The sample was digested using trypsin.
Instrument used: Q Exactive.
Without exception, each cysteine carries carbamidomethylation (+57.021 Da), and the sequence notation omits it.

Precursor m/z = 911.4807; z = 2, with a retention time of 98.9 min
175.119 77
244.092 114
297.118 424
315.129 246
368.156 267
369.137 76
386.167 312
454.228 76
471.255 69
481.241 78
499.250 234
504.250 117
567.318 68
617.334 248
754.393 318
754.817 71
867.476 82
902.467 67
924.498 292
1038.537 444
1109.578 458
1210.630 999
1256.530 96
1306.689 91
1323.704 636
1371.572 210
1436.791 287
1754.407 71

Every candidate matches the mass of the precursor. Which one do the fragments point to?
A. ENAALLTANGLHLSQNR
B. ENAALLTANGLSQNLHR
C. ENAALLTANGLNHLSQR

The answer is A, ENAALLTANGLHLSQNR. The counts of b and y ions that match are 15 for A, 13 for B and 13 for C.

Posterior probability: 99%
Identified fragments:
  175.12 y1
  504.25 y4
  617.33 y5
  754.39 y6
  867.48 y7
  924.50 y8
  1038.54 y9
  1109.58 y10
  1210.63 y11
  1323.70 y12
  1436.79 y13
  244.09 b2
  315.13 b3
  386.17 b4
  499.25 b5
  1306.69 y12-NH3
  297.12 b3-H2O
  368.16 b4-H2O
  369.14 b4-NH3
  481.24 b5-H2O
  471.26 a5
  902.47 p-H2O++